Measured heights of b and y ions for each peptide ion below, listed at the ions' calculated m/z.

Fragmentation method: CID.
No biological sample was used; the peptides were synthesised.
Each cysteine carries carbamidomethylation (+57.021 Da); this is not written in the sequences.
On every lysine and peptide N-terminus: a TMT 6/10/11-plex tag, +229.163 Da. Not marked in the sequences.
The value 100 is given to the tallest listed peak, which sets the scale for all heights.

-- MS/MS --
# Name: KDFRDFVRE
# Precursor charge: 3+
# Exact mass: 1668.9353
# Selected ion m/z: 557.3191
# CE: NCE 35
#Peak m/z | INTENSITY | annotation
351.731 | 3.0 | b2^2
411.217 | 3.0 | y6^2
484.751 | 100.0 | y7^2
503.316 | 2.0 | b4^2
542.265 | 3.0 | y8^2
550.298 | 3.0 | y4
587.428 | 1.0 | b1
665.325 | 3.0 | y5
683.898 | 1.0 | b7^2
702.455 | 44.0 | b2

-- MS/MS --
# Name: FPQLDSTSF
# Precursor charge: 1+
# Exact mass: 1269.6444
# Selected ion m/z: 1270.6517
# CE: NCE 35
#Peak m/z | INTENSITY | annotation
377.239 | 9.0 | b1
474.291 | 2.0 | b2
602.350 | 15.0 | b3
669.309 | 2.0 | y6
715.434 | 14.0 | b4
830.461 | 100.0 | b5
894.420 | 57.0 | y8
917.493 | 19.0 | b6
1018.541 | 27.0 | b7
1105.573 | 25.0 | b8

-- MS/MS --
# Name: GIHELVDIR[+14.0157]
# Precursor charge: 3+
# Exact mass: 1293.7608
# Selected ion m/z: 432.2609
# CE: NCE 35
#Peak m/z | INTENSITY | annotation
189.135 | 1.0 | y1
269.171 | 11.0 | b3^2
302.219 | 62.0 | y2
333.692 | 37.0 | b4^2
390.234 | 26.0 | b5^2
400.276 | 7.0 | b2
417.246 | 8.0 | y3
439.768 | 5.0 | b6^2
497.282 | 100.0 | b7^2
516.314 | 10.0 | y4
537.335 | 9.0 | b3
629.398 | 10.0 | y5
666.377 | 3.0 | b4
758.441 | 5.0 | y6

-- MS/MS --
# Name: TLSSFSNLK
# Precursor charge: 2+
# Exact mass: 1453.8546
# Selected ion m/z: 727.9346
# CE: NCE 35
#Peak m/z | INTENSITY | annotation
331.218 | 53.0 | b1
376.276 | 61.0 | y1
444.302 | 46.0 | b2
489.360 | 31.0 | y2
531.334 | 44.0 | b3
562.829 | 2.0 | y8^2
603.403 | 30.0 | y3
618.366 | 38.0 | b4
690.435 | 71.0 | y4
765.434 | 30.0 | b5
837.503 | 52.0 | y5
852.466 | 23.0 | b6
924.535 | 67.0 | y6
966.509 | 42.0 | b7
1011.567 | 100.0 | y7
1079.593 | 43.0 | b8
1124.651 | 57.0 | y8

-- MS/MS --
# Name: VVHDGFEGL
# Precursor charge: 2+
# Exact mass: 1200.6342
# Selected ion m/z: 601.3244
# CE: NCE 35
#Peak m/z | INTENSITY | annotation
318.166 | 2.0 | y3
329.239 | 4.0 | b1
340.700 | 2.0 | b4^2
369.211 | 8.0 | b5^2
428.307 | 11.0 | b2
442.745 | 20.0 | b6^2
465.234 | 3.0 | y4
507.266 | 100.0 | b7^2
522.256 | 5.0 | y5
535.777 | 49.0 | b8^2
565.366 | 29.0 | b3
637.283 | 7.0 | y6
680.393 | 14.0 | b4
737.414 | 6.0 | b5
774.342 | 5.0 | y7
873.410 | 1.0 | y8
884.483 | 6.0 | b6

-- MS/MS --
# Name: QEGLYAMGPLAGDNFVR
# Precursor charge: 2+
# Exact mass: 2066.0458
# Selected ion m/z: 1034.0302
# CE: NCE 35
#Peak m/z | INTENSITY | annotation
358.229 | 19.6 | b1
421.256 | 2.0 | y3
487.271 | 37.3 | b2
535.299 | 98.0 | y4
544.293 | 35.3 | b3
650.326 | 3.9 | y5
657.377 | 66.7 | b4
707.347 | 17.7 | y6
778.384 | 17.7 | y7
820.440 | 82.4 | b5
891.477 | 100.0 | b6
988.521 | 39.2 | y9
1022.518 | 23.5 | b7
1045.542 | 64.7 | y10
1079.539 | 45.1 | b8
1176.592 | 68.6 | b9
1247.620 | 68.6 | y12
1289.676 | 21.6 | b10
1360.713 | 19.6 | b11
1410.683 | 54.9 | y13
1417.735 | 3.9 | b12
1523.767 | 7.8 | y14
1532.762 | 60.8 | b13
1580.789 | 45.1 | y15
1646.805 | 3.9 | b14
1709.832 | 23.5 | y16
1793.873 | 3.9 | b15
1892.941 | 11.8 | b16

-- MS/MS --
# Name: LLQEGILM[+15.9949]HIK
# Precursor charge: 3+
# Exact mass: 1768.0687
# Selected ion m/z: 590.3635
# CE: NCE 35
#Peak m/z | INTENSITY | annotation
313.713 | 44.0 | y3^2
343.254 | 4.0 | b1
376.276 | 100.0 | y1
387.231 | 17.0 | y4^2
443.773 | 14.0 | y5^2
456.338 | 5.0 | b2
489.360 | 72.0 | y2
500.315 | 7.0 | y6^2
528.826 | 16.0 | y7^2
626.419 | 73.0 | y3
640.865 | 47.0 | b9^2
657.376 | 1.0 | y9^2
697.407 | 41.0 | b10^2
713.440 | 21.0 | b4
770.461 | 39.0 | b5
773.454 | 17.0 | y4
883.545 | 50.0 | b6
886.538 | 6.0 | y5
996.629 | 20.0 | b7
999.622 | 1.0 | y6
1143.665 | 13.0 | b8

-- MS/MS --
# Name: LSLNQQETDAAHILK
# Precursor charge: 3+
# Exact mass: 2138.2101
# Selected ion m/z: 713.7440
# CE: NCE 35
#Peak m/z | INTENSITY | annotation
343.254 | 7.0 | b1
370.255 | 14.0 | y4^2
376.276 | 30.0 | y1
405.774 | 5.0 | y5^2
430.286 | 6.0 | b2
441.292 | 9.0 | y6^2
489.360 | 100.0 | y2
498.806 | 3.0 | y7^2
543.370 | 12.0 | b3
549.329 | 9.0 | y8^2
602.444 | 55.0 | y3
613.851 | 6.0 | y9^2
657.413 | 16.0 | b4
677.880 | 9.0 | y10^2
739.503 | 33.0 | y4
741.909 | 4.0 | y11^2
769.394 | 87.0 | b12^2
785.472 | 11.0 | b5
798.931 | 4.0 | y12^2
810.540 | 12.0 | y5
825.936 | 49.0 | b13^2
855.473 | 4.0 | y13^2
881.577 | 7.0 | y6
882.478 | 24.0 | b14^2
898.989 | 12.0 | y14^2
913.530 | 10.0 | b6
996.604 | 4.0 | y7
1042.573 | 11.0 | b7
1097.652 | 5.0 | y8
1143.621 | 1.0 | b8
1226.694 | 2.0 | y9
1258.648 | 12.0 | b9
1329.685 | 7.0 | b10
1400.722 | 25.0 | b11

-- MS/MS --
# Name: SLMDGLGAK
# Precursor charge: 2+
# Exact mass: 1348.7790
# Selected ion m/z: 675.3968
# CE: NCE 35
#Peak m/z | INTENSITY | annotation
317.202 | 41.7 | b1
376.276 | 61.5 | y1
430.286 | 55.2 | b2
447.313 | 29.2 | y2
460.757 | 2.1 | y7^2
504.334 | 100.0 | y3
517.299 | 32.3 | y8^2
561.327 | 76.0 | b3
617.418 | 57.3 | y4
733.375 | 17.7 | b5
789.467 | 41.7 | y6
846.459 | 45.8 | b6
903.481 | 19.8 | b7
920.507 | 37.5 | y7
974.518 | 25.0 | b8
1033.591 | 26.0 | y8

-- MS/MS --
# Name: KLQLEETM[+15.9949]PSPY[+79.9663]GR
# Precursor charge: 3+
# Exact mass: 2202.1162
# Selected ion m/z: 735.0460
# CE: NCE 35
#Peak m/z | INTENSITY | annotation
232.140 | 1.0 | y2
286.615 | 2.0 | y4^2
294.218 | 4.0 | b1^2
350.760 | 5.0 | b2^2
378.657 | 7.0 | y6^2
414.789 | 32.0 | b3^2
452.175 | 2.0 | y7^2
471.331 | 19.0 | b4^2
475.170 | 3.0 | y3
535.852 | 47.0 | b5^2
572.223 | 30.0 | y4
587.428 | 6.0 | b1
600.374 | 66.0 | b6^2
650.897 | 95.0 | b7^2
659.255 | 17.0 | y5
688.284 | 4.0 | y11^2
700.512 | 3.0 | b2
724.415 | 45.0 | b8^2
756.308 | 100.0 | y6
772.942 | 4.0 | b9^2
816.458 | 15.0 | b10^2
828.571 | 4.0 | b3
903.343 | 6.0 | y7
941.655 | 8.0 | b4
986.499 | 5.0 | b12^2
1004.391 | 11.0 | y8
1015.010 | 10.0 | b13^2
1070.697 | 5.0 | b5
1133.433 | 1.0 | y9
1199.740 | 8.0 | b6
1262.476 | 2.0 | y10
1300.788 | 5.0 | b7
1375.560 | 3.0 | y11
1447.823 | 2.0 | b8